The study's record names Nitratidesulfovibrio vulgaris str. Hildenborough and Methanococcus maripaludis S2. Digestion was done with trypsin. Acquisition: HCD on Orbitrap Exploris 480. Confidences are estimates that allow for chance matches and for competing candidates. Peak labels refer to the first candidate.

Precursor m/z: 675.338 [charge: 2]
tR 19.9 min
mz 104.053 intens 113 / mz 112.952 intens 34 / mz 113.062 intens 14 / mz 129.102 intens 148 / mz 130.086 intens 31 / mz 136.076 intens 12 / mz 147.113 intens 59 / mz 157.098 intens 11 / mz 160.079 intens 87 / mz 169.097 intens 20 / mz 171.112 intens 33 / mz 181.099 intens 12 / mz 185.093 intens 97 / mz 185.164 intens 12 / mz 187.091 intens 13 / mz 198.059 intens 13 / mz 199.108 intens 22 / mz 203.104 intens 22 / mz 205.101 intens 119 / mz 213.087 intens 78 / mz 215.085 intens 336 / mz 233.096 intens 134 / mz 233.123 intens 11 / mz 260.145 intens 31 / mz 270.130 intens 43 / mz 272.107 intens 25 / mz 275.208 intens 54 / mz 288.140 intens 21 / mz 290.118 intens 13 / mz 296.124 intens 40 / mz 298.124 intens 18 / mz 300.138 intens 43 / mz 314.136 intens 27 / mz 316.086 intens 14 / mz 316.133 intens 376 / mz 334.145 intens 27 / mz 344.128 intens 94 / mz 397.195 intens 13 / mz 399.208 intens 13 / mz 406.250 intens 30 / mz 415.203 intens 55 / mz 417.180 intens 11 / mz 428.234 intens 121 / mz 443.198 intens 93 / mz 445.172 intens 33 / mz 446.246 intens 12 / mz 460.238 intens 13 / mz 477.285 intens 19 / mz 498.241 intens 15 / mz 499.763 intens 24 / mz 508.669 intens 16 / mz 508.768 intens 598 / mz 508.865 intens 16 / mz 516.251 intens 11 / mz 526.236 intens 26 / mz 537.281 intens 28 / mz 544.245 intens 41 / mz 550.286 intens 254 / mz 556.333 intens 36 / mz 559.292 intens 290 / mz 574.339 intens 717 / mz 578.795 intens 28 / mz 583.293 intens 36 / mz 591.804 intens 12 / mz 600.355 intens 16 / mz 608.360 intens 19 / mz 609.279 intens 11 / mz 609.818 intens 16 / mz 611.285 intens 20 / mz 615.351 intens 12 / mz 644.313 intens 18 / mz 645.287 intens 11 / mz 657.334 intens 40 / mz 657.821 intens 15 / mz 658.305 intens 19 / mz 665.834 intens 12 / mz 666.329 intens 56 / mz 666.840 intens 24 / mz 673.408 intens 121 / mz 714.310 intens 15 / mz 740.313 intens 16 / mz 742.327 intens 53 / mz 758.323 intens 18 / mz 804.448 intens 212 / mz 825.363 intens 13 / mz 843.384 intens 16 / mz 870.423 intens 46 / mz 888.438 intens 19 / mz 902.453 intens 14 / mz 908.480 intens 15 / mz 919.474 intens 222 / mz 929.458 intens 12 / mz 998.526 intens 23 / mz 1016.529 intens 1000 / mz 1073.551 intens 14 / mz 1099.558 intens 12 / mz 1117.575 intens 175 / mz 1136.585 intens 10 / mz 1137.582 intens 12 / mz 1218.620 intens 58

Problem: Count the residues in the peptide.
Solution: Its length is 12 residues.

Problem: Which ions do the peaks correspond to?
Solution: {"Imm-M": 104.053, "y1-H2O": 129.102, "y1-NH3": 130.086, "y1": 147.113, "internal PA": 169.097, "internal TP-CO": 171.112, "internal TP-H2O": 181.099, "internal PD-CO": 185.093, "internal TP": 199.108, "internal TT": 203.104, "a2": 205.101, "internal PD": 213.087, "b2-H2O": 215.085, "b2": 233.096, "internal MK": 260.145, "y2": 275.208, "internal TPD-H2O": 296.124, "internal PAM": 300.138, "internal TPD": 314.136, "b3-H2O": 316.133, "b3": 334.145, "internal PDM": 344.128, "internal MVPA": 399.208, "y3": 406.250, "internal PAMK": 428.234, "internal PDMV": 443.198, "internal TPDM": 445.172, "y8(2+)": 460.238, "y4": 477.285, "y9-H2O(2+)": 499.763, "y9(2+)": 508.768, "y10-H2O(2+)": 550.286, "y10(2+)": 559.292, "y5": 574.339, "y11(2+)": 609.818, "internal PDMVPA": 611.285, "precursor-H2O(2+)": 666.329, "y6": 673.408, "b7-H2O": 758.323, "y7": 804.448, "y8-NH3": 902.453, "y8": 919.474, "y9-H2O": 998.526, "y9": 1016.529, "y10-H2O": 1099.558, "y10": 1117.575, "y11": 1218.620}

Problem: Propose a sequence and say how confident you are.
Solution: MTTPDMVPAMKK (very high)

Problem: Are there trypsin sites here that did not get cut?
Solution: missed=1; after K11.

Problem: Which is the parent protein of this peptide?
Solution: Phosphoenolpyruvate synthase (ppsA, Q6LY97, Methanococcus maripaludis), residues 374 to 385.

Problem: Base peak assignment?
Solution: m/z 1016.529 is due to y9, that is, the last 9 residues (PDMVPAMKK), charge 1+.

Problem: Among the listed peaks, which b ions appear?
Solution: b2 and b3.